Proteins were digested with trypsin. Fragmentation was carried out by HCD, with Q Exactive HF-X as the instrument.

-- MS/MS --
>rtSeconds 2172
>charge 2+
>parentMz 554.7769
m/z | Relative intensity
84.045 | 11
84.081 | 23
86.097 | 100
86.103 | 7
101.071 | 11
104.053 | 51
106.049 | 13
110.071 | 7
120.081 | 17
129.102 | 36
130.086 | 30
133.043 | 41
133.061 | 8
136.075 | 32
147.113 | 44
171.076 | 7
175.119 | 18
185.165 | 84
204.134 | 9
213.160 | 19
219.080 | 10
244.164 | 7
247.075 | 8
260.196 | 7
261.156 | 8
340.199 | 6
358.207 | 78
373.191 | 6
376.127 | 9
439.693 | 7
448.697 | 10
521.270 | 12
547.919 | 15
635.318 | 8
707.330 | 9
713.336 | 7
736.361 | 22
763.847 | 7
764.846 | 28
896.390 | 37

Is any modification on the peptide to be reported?
Yes. Modification(s): carbamidomethylation on C3.

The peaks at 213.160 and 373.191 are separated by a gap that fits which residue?
The gap comes to 160.031. The residue that fits is cysteine (C) with carbamidomethylation, residue mass 160.031.

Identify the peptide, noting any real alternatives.
VLC[Carbamidomethyl]TNYPGGK
Certainty: firm

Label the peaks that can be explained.
mz,ion
84.081,imm K-NH3
86.097,imm L/I
129.102,y1-H2O
130.086,y1-NH3
133.043,imm C(cam)
136.075,imm Y
147.113,y1
185.165,a2
204.134,y2
213.160,b2
261.156,y3
340.199,y4-H2O
358.207,y4
373.191,b3
376.127,internal C[Carbamidomethyl]TN
439.693,y8-H2O^2
448.697,y8^2
521.270,y5
635.318,y6
736.361,y7
896.390,y8

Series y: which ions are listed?
y1, y2, y3, y4, y5, y6, y7 and y8.

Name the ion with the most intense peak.
It is imm L/I at m/z 86.097: the immonium ion of leucine or isoleucine.